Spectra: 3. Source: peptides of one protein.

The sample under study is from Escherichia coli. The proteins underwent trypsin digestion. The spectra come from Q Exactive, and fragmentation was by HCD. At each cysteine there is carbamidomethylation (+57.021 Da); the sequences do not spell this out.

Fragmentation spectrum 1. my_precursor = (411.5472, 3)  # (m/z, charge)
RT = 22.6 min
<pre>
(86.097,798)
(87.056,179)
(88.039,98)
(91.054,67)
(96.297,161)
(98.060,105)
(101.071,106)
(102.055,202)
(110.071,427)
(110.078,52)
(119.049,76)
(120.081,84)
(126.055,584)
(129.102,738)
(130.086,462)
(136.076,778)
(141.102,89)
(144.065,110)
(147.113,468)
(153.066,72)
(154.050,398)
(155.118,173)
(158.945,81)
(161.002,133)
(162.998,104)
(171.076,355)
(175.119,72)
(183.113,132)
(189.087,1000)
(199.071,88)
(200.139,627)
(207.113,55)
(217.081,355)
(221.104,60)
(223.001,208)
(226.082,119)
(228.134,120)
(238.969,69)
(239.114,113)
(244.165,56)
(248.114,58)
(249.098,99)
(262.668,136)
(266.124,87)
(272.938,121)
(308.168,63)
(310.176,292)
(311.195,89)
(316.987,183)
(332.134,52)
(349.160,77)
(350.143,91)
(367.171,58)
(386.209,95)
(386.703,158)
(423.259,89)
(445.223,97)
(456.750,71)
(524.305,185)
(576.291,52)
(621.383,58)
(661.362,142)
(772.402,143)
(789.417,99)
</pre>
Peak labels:
ion	m/z
imm(L/I)	86.10
imm(N)	87.06
imm(Q)	101.07
imm(E)	102.06
imm(H)	110.07
y1-H2O	129.10
y1-NH3	130.09
imm(Y)	136.08
y1	147.11
a2	189.09
b2-H2O	199.07
int(NI-CO)	200.14
b2	217.08
int(HT-H2O)	221.10
int(NI)	228.13
int(HT)	239.11
int(QH)	266.12
y2	310.18
int(QHT-H2O)	349.16
int(QHT)	367.17
y6-H2O^2	386.21
y6-NH3^2	386.70
y3	423.26
y4	524.31
y5	661.36
y6-NH3	772.40
y6	789.42
ID: SENIQHTLYK
Assignment confidence: 99%
Also possible: none close

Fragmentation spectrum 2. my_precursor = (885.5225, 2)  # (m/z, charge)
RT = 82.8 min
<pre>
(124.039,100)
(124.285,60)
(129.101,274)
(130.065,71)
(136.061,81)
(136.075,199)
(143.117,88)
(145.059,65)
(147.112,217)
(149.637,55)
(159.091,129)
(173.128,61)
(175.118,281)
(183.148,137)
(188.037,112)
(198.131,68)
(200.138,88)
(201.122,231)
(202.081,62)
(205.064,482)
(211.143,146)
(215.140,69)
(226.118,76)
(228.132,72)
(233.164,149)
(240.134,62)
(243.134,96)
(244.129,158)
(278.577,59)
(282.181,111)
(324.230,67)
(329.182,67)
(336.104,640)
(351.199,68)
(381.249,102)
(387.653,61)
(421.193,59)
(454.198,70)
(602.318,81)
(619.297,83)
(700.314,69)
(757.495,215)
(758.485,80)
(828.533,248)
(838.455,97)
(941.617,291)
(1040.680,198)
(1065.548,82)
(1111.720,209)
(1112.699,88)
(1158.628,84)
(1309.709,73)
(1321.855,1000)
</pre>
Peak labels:
ion	m/z
int(TV-CO)	173.13
y1	175.12
int(LP-CO)	183.15
int(TV)	201.12
b2	205.06
int(LP)	211.14
int(LT)	215.14
int(PLA)	282.18
int(LPL)	324.23
b3	336.10
int(PLAV)	381.25
y7	757.50
y8	828.53
y9	941.62
y10	1040.68
y11	1111.72
y13	1321.86
ID: GM(+15.99)MLPLAVLAGLTVLVR
Assignment confidence: 98%
Also possible: none close

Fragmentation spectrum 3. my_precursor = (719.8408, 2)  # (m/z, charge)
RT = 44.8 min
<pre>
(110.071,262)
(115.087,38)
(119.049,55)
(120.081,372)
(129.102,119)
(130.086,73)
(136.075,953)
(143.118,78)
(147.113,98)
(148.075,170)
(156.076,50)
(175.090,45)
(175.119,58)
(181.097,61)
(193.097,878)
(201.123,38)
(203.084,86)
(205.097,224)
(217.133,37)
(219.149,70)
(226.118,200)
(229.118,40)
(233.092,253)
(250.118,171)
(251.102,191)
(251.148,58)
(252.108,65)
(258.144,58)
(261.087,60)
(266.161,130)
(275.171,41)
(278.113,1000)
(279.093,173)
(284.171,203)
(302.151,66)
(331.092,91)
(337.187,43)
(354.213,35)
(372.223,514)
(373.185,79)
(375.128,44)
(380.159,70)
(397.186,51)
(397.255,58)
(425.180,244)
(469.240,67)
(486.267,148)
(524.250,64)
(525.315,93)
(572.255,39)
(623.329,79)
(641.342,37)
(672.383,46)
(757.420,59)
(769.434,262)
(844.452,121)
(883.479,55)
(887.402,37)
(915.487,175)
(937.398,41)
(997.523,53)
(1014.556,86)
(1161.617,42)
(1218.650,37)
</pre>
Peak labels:
ion	m/z
imm(H)	110.07
imm(F)	120.08
y1-H2O	129.10
y1-NH3	130.09
imm(Y)	136.08
y1	147.11
a2	251.10
b2-H2O	261.09
y2-H2O	266.16
y2	284.17
int(PFG)	302.15
int(PFGA)	373.19
y3	397.26
int(PFGAL)	486.27
y5	525.32
int(PFGALH)	623.33
y6	672.38
y7	769.43
y8	883.48
y9	997.52
ID: YDYNNPFGALHK
Assignment confidence: 99%
Also possible: none close

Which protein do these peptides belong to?
Hydrogenase-2 operon protein HybA (hybA, P0AAJ9).

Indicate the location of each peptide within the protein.
YDYNNPFGALHK (162-173), SENIQHTLYK (286-295), GMMLPLAVLAGLTVLVR (296-312).

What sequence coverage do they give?
Covered: 39 of 328 residues = 12%.